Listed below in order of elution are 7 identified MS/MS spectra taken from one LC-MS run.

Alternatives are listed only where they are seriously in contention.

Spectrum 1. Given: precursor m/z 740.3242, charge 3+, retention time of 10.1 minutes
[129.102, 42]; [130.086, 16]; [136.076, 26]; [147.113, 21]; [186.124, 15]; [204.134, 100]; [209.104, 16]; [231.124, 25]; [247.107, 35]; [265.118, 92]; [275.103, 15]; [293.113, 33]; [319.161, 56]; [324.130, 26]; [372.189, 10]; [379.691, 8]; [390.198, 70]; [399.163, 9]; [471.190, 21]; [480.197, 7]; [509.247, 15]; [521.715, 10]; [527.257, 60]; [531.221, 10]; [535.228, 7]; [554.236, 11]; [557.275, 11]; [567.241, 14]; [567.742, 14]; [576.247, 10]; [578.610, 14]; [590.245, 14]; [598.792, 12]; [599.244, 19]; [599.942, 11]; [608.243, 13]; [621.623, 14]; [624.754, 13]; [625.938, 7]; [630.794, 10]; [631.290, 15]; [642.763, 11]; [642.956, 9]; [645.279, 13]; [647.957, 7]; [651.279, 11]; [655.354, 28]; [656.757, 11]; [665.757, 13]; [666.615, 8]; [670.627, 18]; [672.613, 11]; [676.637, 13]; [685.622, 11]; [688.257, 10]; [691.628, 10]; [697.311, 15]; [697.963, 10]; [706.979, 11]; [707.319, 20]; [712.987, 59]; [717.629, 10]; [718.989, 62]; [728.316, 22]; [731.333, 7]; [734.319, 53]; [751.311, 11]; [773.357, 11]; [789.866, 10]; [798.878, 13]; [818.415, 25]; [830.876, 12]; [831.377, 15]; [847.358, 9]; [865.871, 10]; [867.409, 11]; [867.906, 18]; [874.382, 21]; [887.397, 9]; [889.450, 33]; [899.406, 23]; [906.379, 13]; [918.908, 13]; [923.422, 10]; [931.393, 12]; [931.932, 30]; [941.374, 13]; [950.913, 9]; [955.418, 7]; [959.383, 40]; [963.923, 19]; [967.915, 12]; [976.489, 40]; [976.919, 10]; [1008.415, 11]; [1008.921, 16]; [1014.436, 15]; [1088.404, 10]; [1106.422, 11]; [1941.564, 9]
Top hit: EYEHERDM(ox)HSAYKHADGK (very high)
Formula: C93H135N29O33S; Bond coverage: 16 of 17; Protein: U1 small nuclear ribonucleoprotein 70 kDa (SNRNP70, P08621); Protein's organism: Homo sapiens; Observed mass: 2217.951 Da
Peak annotations: 147.113 [y1], 204.134 [y2], 319.161 [y3], 390.198 [y4], 527.257 [y5], 655.354 [y6], 818.415 [y7], 889.450 [y8], 976.489 [y9], 557.275 [y10^2+], 630.794 [y11^2+], 830.876 [y14^2+], 899.406 [y15^2+], 599.942 [y15^3+], 963.923 [y16^2+], 642.956 [y16^3+], 697.311 [y17^3+], 293.113 [b2], 688.257 [b5], 959.383 [b7], 480.197 [b7^2+], 1106.422 [b8], 665.757 [b10^2+], 950.913 [b15^2+], 1008.415 [b16^2+], 129.102 [y1-H2O], 130.086 [y1-NH3], 186.124 [y2-H2O], 372.189 [y4-H2O], 509.247 [y5-H2O], 598.792 [y11-CH4SO^2+], 798.878 [y14-CH4SO^2+], 867.409 [y15-CH4SO^2+], 931.932 [y16-CH4SO^2+], 955.418 [y16-NH3^2+], 275.103 [b2-H2O], 941.374 [b7-H2O], 471.190 [b7-H2O^2+], 1088.404 [b8-H2O], 656.757 [b10-H2O^2+], 906.379 [b14-H2O^2+], 265.118 [a2], 931.393 [a7], 718.989 [p-CH4SO^3+], 734.319 [p-H2O^3+], 209.104 [internal HA], 324.130 [internal HAD], 136.076 [immonium Y], 831.377 [y14^2+ iso1], 867.906 [y15-CH4SO^2+ iso1], 1008.921 [b16^2+ iso1]

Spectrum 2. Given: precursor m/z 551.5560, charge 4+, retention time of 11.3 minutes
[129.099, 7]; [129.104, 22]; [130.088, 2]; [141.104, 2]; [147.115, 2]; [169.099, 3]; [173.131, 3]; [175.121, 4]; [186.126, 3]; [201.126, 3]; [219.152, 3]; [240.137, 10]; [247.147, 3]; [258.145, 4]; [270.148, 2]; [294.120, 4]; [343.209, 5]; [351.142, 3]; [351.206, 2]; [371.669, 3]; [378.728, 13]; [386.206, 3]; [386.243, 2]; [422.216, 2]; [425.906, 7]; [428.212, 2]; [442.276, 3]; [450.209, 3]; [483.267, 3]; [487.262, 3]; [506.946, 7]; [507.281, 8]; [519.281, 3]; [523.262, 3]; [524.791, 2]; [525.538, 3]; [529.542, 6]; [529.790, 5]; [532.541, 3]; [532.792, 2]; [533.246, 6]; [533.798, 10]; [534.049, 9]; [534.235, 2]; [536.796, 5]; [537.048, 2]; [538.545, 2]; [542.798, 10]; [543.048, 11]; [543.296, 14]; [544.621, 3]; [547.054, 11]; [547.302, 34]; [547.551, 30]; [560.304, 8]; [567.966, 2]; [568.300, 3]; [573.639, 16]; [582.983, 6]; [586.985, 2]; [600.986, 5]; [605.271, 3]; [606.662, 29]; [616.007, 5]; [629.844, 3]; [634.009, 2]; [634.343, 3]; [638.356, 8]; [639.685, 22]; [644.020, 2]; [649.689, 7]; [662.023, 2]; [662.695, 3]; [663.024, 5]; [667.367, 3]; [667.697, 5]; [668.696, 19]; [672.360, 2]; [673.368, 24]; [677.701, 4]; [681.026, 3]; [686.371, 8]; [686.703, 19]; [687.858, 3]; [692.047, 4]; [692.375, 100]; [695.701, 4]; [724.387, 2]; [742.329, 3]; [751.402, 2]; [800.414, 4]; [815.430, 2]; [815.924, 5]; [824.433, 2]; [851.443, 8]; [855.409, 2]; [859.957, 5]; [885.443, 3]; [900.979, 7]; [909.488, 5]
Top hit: KGTVVAEKDRPHEGTRPVRA (very high)
Formula: C93H159N33O29; Bond coverage: 11 of 19; Protein: Coronin-1A (CORO1A, P31146); Protein's organism: Homo sapiens; Observed mass: 2202.195 Da
Peak annotations: 442.276 [y4], 378.728 [y7^2+], 560.304 [y10^2+], 638.356 [y11^2+], 425.906 [y11^3+], 506.946 [y13^3+], 824.433 [y14^2+], 859.957 [y15^2+], 573.639 [y15^3+], 909.488 [y16^2+], 606.662 [y16^3+], 639.685 [y17^3+], 673.368 [y18^3+], 692.375 [y19^3+], 186.126 [b2], 386.243 [b4], 724.387 [b13^2+], 629.844 [y11-NH3^2+], 751.402 [y13-NH3^2+], 815.430 [y14-H2O^2+], 815.924 [y14-NH3^2+], 851.443 [y15-NH3^2+], 900.979 [y16-NH3^2+], 169.099 [b2-NH3], 270.148 [b3-NH3], 547.054 [p-H2O^4+], 547.302 [p-NH3^4+], 258.145 [internal EK], 507.281 [y13^3+ iso1], 547.551 [p-NH3^4+ iso1]

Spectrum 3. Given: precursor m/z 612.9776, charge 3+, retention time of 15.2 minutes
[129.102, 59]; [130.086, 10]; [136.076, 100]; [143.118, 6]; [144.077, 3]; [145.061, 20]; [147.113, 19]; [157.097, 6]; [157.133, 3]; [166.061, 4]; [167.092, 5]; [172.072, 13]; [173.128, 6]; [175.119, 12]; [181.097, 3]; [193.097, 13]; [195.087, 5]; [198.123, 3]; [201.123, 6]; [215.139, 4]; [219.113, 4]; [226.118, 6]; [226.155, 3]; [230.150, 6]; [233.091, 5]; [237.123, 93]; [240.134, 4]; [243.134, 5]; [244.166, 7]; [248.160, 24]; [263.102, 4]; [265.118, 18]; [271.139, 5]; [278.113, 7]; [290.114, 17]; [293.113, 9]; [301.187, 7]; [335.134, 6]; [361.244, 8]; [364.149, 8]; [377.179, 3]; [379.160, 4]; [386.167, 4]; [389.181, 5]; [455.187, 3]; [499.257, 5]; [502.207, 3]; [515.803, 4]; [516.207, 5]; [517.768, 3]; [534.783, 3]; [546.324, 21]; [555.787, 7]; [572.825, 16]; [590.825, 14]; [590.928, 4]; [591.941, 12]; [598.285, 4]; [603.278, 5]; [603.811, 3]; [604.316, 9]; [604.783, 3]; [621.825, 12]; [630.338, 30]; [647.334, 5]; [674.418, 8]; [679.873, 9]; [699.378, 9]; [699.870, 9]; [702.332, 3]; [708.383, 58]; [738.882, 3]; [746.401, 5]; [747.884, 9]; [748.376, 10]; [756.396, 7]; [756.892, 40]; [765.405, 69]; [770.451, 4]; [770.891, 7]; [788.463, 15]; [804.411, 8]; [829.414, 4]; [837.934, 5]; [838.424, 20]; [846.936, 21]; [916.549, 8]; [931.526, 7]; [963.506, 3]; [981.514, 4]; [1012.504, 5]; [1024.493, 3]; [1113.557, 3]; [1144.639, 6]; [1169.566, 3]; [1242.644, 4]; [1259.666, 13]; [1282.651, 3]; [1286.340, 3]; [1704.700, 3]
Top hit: (carb)-TYNGVDNNKNKGQLTK (very high)
Formula: C76H125N25O28; Bond coverage: 14 of 15; Protein: Septin-7 (SEPTIN7, Q16181); Protein's organism: Homo sapiens; Observed mass: 1835.911 Da
Peak annotations: 147.113 [y1], 248.160 [y2], 361.244 [y3], 546.324 [y5], 674.418 [y6], 788.463 [y7], 916.549 [y8], 515.803 [y9^2+], 1144.639 [y10], 572.825 [y10^2+], 1259.666 [y11], 630.338 [y11^2+], 679.873 [y12^2+], 708.383 [y13^2+], 765.405 [y14^2+], 846.936 [y15^2+], 145.061 [b1], 129.102 [y1-H2O], 130.086 [y1-NH3], 230.150 [y2-H2O], 770.451 [y7-H2O], 1242.644 [y11-NH3], 621.825 [y11-NH3^2+], 699.378 [y13-H2O^2+], 699.870 [y13-NH3^2+], 756.396 [y14-H2O^2+], 756.892 [y14-NH3^2+], 837.934 [y15-H2O^2+], 838.424 [y15-NH3^2+], 290.114 [b2-H2O], 144.077 [internal NG-CO], 157.097 [internal GV], 172.072 [internal NG], 215.139 [internal LT], 271.139 [internal NGV], 278.113 [internal YN], 335.134 [internal YNG], 386.167 [internal NGVD], 136.076 [immonium Y]

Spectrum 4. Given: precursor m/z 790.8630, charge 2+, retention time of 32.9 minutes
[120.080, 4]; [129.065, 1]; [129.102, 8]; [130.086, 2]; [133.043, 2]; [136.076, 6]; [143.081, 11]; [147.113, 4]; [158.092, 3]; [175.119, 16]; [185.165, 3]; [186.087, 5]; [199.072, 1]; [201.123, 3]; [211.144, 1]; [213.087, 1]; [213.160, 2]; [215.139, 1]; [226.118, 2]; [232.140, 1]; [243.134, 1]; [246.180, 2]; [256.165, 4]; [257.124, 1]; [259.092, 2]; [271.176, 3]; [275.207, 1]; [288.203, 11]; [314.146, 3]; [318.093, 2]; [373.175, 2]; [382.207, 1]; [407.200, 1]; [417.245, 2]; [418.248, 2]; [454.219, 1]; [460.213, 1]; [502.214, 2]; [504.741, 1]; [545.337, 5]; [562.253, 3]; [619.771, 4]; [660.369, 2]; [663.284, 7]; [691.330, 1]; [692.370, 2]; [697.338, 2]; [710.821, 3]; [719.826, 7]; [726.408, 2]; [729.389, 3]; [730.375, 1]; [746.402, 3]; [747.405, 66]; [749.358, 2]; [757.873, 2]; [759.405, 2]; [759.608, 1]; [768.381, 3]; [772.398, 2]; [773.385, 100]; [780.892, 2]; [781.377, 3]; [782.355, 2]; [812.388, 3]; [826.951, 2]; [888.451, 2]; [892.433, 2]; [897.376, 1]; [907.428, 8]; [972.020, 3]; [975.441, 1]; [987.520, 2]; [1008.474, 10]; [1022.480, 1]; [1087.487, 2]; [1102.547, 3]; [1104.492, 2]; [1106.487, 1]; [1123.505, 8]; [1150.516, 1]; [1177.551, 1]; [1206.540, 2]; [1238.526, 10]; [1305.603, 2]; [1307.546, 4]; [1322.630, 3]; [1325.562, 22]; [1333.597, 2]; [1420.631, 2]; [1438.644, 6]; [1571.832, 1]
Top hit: (carb)-VLSDDTC(cam)SDEKIR (very high)
Formula: C62H105N19O27S; Bond coverage: 11 of 12; Protein: Transitional endoplasmic reticulum ATPase (VCP, P55072); Protein's organism: Homo sapiens; Observed mass: 1579.711 Da
Peak annotations: 175.119 [y1], 288.203 [y2], 545.337 [y4], 660.369 [y5], 747.405 [y6], 907.428 [y7], 454.219 [y7^2+], 1008.474 [y8], 504.741 [y8^2+], 1123.505 [y9], 562.253 [y9^2+], 1238.526 [y10], 619.771 [y10^2+], 1325.562 [y11], 663.284 [y11^2+], 1438.644 [y12], 719.826 [y12^2+], 143.081 [b1], 256.165 [b2], 158.092 [y1-NH3], 271.176 [y2-NH3], 729.389 [y6-H2O], 730.375 [y6-NH3], 1307.546 [y11-H2O], 1420.631 [y12-H2O], 710.821 [y12-H2O^2+], 782.355 [p-NH3^2+], 201.123 [internal LS], 318.093 [internal SDD], 133.043 [immonium C(cam)]

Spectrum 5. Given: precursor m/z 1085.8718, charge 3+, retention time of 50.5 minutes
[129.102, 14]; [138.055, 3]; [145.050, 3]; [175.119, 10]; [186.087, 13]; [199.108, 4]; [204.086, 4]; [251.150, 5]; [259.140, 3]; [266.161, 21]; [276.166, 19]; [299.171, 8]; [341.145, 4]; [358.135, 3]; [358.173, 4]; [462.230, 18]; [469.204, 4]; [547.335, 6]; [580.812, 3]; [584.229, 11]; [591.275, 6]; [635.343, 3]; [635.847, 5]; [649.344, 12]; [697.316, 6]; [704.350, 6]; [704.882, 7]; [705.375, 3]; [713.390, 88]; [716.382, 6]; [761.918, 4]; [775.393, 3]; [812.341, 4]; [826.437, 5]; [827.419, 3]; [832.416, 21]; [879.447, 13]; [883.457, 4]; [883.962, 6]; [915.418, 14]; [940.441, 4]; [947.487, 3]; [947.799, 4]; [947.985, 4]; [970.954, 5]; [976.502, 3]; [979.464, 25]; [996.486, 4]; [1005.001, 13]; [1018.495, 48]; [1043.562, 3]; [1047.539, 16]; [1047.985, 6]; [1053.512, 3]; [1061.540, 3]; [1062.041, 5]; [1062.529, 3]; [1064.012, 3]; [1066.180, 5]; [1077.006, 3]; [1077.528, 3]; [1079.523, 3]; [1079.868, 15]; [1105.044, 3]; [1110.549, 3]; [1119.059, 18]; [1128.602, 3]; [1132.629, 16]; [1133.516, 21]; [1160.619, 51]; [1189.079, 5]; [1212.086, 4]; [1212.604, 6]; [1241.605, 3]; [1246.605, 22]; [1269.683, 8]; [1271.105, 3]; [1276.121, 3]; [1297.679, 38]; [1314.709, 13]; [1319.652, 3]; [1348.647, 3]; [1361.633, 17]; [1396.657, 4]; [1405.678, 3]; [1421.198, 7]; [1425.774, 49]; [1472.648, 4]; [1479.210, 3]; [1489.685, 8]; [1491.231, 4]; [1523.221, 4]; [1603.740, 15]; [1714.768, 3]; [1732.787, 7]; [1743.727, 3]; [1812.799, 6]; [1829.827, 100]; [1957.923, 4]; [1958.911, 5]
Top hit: ANLFNRYPALHKPENQDIDWGALEGETR selected as M+1 (high)
Formula: C144H216N42O45; Bond coverage: 23 of 27; Protein: Plastin-2 (LCP1, P13796); Protein's organism: Homo sapiens; Observed mass: 3254.594 Da (M+1 peak)
Peak annotations: 175.119 [y1], 276.166 [y2], 462.230 [y4], 591.275 [y5], 704.350 [y6], 775.393 [y7], 832.416 [y8], 1018.495 [y9], 1133.516 [y10], 1246.605 [y11], 1361.633 [y12], 1489.685 [y13], 1603.740 [y14], 1732.787 [y15], 1829.827 [y16], 915.418 [y16^2+], 1957.923 [y17], 979.464 [y17^2+], 1047.985 [y18^2+], 186.087 [b2], 299.171 [b3], 716.382 [b6], 879.447 [b7], 976.502 [b8], 1047.539 [b9], 1160.619 [b10], 580.812 [b10^2+], 1297.679 [b11], 649.344 [b11^2+], 1425.774 [b12], 713.390 [b12^2+], 761.918 [b13^2+], 826.437 [b14^2+], 883.457 [b15^2+], 947.487 [b16^2+], 1005.001 [b17^2+], 1061.540 [b18^2+], 1119.059 [b19^2+], 1212.086 [b20^2+], 1276.121 [b22^2+], 259.140 [y2-NH3], 1714.768 [y15-H2O], 1812.799 [y16-NH3], 970.954 [y17-NH3^2+], 704.882 [b12-NH3^2+], 996.486 [b17-NH3^2+], 1110.549 [b19-NH3^2+], 1132.629 [a10], 1269.683 [a11], 1079.523 [p-H2O^3+], 1079.868 [p-NH3^3+], 251.150 [internal LH], 266.161 [internal HK], 341.145 [internal PEN], 358.135 [internal NQD], 469.204 [internal PENQ], 547.335 [internal PALHK], 584.229 [internal PENQD], 697.316 [internal PENQDI], 883.962 [b15^2+ iso1], 947.985 [b16^2+ iso1], 1062.041 [b18^2+ iso1], 1958.911 [y17 iso1]

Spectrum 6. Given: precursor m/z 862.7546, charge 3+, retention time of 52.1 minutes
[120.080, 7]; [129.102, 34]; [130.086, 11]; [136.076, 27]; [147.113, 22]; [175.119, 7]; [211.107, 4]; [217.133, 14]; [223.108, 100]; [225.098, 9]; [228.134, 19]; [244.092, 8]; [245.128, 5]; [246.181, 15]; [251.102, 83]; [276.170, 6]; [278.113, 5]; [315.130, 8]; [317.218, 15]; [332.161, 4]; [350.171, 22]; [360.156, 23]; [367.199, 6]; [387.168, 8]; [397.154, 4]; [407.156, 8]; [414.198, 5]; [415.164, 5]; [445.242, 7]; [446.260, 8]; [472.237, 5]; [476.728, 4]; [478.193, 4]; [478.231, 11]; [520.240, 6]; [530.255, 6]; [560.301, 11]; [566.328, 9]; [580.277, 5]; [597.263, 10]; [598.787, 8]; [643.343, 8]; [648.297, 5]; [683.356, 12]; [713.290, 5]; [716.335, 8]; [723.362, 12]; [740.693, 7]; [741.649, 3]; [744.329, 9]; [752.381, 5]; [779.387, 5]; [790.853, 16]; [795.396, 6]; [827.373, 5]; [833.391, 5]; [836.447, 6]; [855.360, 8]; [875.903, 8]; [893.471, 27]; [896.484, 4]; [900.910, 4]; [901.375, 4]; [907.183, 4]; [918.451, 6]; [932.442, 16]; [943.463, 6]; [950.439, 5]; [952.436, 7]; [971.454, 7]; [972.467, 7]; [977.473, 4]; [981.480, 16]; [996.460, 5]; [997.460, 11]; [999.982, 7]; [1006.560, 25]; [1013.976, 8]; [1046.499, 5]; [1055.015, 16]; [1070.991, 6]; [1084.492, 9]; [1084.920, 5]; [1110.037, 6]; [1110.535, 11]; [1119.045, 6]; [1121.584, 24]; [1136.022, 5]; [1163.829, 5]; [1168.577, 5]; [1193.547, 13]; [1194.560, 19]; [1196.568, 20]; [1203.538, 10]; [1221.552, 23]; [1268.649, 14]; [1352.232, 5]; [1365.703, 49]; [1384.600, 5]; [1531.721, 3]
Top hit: SYVQFKEDSHPFDLGLYNEAVK (very high)
Formula: C119H172N28O37; Bond coverage: 18 of 21; Protein: Replication protein A 14 kDa subunit (RPA3, P35244); Protein's organism: Homo sapiens; Observed mass: 2585.242 Da
Peak annotations: 147.113 [y1], 246.181 [y2], 317.218 [y3], 446.260 [y4], 560.301 [y5], 723.362 [y6], 836.447 [y7], 893.471 [y8], 1006.560 [y9], 1121.584 [y10], 1268.649 [y11], 1365.703 [y12], 683.356 [y12^2+], 795.396 [y14^2+], 981.480 [y17^2+], 1055.015 [y18^2+], 1119.045 [y19^2+], 1168.577 [y20^2+], 779.387 [y20^3+], 251.102 [b2], 350.171 [b3], 478.231 [b4], 997.460 [b8], 1084.492 [b9], 1221.552 [b10], 790.853 [b13^2+], 875.903 [b15^2+], 932.442 [b16^2+], 1013.976 [b17^2+], 1070.991 [b18^2+], 129.102 [y1-H2O], 130.086 [y1-NH3], 972.467 [y17-H2O^2+], 1046.499 [y18-NH3^2+], 1110.037 [y19-H2O^2+], 1110.535 [y19-NH3^2+], 332.161 [b3-H2O], 1203.538 [b10-H2O], 223.108 [a2], 217.133 [internal PF-CO], 225.098 [internal SH], 228.134 [internal VQ], 244.092 [internal NE], 245.128 [internal PF], 276.170 [internal FK], 278.113 [internal YN], 315.130 [internal NEA], 360.156 [internal PFD], 407.156 [internal YNE], 414.198 [internal NEAV], 478.193 [internal YNEA], 520.240 [internal FKED], 643.343 [internal PFDLGL], 120.080 [immonium F], 136.076 [immonium Y]

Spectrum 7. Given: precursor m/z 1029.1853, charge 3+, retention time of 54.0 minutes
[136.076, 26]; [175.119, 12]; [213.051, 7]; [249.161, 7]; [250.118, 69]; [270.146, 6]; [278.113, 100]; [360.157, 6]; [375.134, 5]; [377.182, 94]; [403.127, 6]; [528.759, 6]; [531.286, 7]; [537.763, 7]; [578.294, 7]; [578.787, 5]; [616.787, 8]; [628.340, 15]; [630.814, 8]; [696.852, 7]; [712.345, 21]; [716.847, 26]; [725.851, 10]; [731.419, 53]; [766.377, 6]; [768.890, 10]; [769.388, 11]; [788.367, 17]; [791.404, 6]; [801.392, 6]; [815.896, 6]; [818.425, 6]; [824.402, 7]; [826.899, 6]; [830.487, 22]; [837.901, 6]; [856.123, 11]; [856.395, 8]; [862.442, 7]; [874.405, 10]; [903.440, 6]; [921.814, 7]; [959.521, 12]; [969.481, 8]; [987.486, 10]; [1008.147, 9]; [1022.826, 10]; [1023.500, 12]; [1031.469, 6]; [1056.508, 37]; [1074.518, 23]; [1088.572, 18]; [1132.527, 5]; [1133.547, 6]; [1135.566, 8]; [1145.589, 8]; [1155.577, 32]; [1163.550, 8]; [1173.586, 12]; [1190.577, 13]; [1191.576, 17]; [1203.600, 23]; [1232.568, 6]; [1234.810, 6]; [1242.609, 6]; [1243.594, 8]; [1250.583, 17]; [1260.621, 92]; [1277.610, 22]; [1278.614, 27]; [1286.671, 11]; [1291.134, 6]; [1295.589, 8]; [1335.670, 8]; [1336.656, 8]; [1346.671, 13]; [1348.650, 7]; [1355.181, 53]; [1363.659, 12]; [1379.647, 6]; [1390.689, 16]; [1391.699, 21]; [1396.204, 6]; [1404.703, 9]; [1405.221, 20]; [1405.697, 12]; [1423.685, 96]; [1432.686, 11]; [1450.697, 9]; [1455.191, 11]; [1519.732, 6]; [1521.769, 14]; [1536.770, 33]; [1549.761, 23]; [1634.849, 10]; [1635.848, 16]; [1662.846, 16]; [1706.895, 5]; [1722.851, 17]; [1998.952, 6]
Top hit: NYVPSREGPYSISVLYGDEEVPRSPFK (high)
Formula: C140H209N35O44; Bond coverage: 14 of 26; Protein: Filamin-A (FLNA, P21333); Protein's organism: Homo sapiens; Observed mass: 3084.534 Da
Peak annotations: 731.419 [y6], 830.487 [y7], 959.521 [y8], 1088.572 [y9], 1203.600 [y10], 1260.621 [y11], 630.814 [y11^2+], 1423.685 [y12], 712.345 [y12^2+], 1536.770 [y13], 768.890 [y13^2+], 1635.848 [y14], 818.425 [y14^2+], 1355.181 [y24^2+], 1404.703 [y25^2+], 278.113 [b2], 377.182 [b3], 1163.550 [b10], 1250.583 [b11], 1363.659 [b12], 1450.697 [b13], 725.851 [b13^2+], 1549.761 [b14], 1662.846 [b15], 1242.609 [y11-H2O], 1243.594 [y11-NH3], 1519.732 [y13-NH3], 1346.671 [y24-NH3^2+], 1396.204 [y25-NH3^2+], 360.157 [b3-NH3], 1232.568 [b11-H2O], 616.787 [b11-H2O^2+], 1432.686 [b13-H2O], 716.847 [b13-H2O^2+], 766.377 [b14-H2O^2+], 250.118 [a2], 1335.670 [a12], 1521.769 [a14], 1634.849 [a15], 1023.500 [p-NH3^3+], 136.076 [immonium Y], 769.388 [y13^2+ iso1]

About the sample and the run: The sample comes from Homo sapiens. Conditions of this sample: clinical group: histologically normal; time: adult; material: natural killer cells; extract: basic reversed-phase peptide fractionation; method: basic reversed-phase fractionation, LTQ Orbitrap Elite; fraction: 01. Ions fragmented via HCD.